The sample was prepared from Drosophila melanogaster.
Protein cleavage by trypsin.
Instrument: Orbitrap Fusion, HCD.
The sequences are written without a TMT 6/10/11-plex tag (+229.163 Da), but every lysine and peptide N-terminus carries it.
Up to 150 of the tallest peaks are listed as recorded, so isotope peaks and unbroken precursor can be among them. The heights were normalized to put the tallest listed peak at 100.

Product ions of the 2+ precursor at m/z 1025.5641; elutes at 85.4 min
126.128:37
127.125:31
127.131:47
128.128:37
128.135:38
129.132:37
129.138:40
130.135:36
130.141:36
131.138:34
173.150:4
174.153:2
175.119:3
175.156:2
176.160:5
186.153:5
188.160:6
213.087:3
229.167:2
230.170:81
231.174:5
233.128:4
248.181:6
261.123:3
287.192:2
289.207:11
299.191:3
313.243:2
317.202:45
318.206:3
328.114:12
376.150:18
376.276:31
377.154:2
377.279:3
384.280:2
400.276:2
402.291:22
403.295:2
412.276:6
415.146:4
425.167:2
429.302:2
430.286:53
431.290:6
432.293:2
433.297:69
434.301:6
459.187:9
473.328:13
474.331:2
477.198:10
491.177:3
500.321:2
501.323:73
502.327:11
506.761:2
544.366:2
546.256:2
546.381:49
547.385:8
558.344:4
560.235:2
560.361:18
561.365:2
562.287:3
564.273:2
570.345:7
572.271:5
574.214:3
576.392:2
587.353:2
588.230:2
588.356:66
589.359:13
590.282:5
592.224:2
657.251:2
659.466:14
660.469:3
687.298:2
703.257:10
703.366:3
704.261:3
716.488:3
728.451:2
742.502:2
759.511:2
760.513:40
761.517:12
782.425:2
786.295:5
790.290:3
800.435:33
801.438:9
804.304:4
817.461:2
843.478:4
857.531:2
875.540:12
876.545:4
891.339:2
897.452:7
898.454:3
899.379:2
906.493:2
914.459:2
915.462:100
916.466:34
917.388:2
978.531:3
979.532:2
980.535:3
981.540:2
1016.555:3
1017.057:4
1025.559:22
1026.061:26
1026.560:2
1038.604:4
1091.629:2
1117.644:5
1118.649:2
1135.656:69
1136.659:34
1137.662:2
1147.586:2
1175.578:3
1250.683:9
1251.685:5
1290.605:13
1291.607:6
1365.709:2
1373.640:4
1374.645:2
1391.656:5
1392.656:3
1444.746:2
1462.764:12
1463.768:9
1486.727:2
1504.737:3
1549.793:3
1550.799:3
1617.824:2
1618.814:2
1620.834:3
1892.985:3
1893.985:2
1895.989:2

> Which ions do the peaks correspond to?
tag reporter: 126.128
tag reporter: 127.125
tag reporter: 127.131
tag reporter: 128.128
tag reporter: 128.135
tag reporter: 129.132
tag reporter: 129.138
tag reporter: 130.135
tag reporter: 130.141
tag reporter: 131.138
internal PD: 213.087
intact tag: 230.170
intact tag 13C: 231.174
internal PY-CO: 233.128
internal PY: 261.123
a1: 289.207
b1: 317.202
b1 13C: 318.206
internal PDD: 328.114
internal DPY: 376.150
y1: 376.276
internal DPY 13C: 377.154
y1 13C: 377.279
a2: 402.291
a2 13C: 403.295
b2-H2O: 412.276
internal SPDD: 415.146
internal PDDP: 425.167
b2: 430.286
b2 13C: 431.290
b2 13C2: 432.293
y2: 433.297
y2 13C: 434.301
a3: 473.328
a3 13C: 474.331
internal PYDT: 477.198
internal DDPY: 491.177
b3: 501.323
b3 13C: 502.327
y3: 546.381
y3 13C: 547.385
a4: 560.361
a4 13C: 561.365
b4-H2O: 570.345
internal PDDPY: 588.230
b4: 588.356
b4 13C: 589.359
internal PYDTI: 590.282
y4: 659.466
y4 13C: 660.469
internal PDDPYD: 703.257
internal PYDTII: 703.366
internal PDDPYD 13C: 704.261
y5-H2O: 742.502
y5: 760.513
y5 13C: 761.517
b6-H2O: 782.425
b6: 800.435
b6 13C: 801.438
y6-H2O: 857.531
y6: 875.540
y6 13C: 876.545
b7-H2O: 897.452
b7-H2O 13C: 898.454
b7: 915.462
b7 13C: 916.466
parent-H2O++: 1016.555
parent-H2O++ 13C: 1017.057
parent++: 1025.559
parent++ 13C: 1026.061
parent++ 13C2: 1026.560
y7: 1038.604
y8-H2O: 1117.644
y8-H2O 13C: 1118.649
y8: 1135.656
y8 13C: 1136.659
y8 13C2: 1137.662
a9: 1147.586
b9: 1175.578
y9: 1250.683
y9 13C: 1251.685
b10: 1290.605
b10 13C: 1291.607
y10: 1365.709
b11-H2O: 1373.640
b11-H2O 13C: 1374.645
b11: 1391.656
b11 13C: 1392.656
y11-H2O: 1444.746
y11: 1462.764
y11 13C: 1463.768
b12-H2O: 1486.727
b12: 1504.737
y12: 1549.793
y12 13C: 1550.799
b13: 1617.824
y13: 1620.834

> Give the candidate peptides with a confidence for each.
{"SLASPDDPYDTIIGK": 0.99}

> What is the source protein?
GH09623p (Dmel\CG6330, Q9VBA0), residues 220 to 234.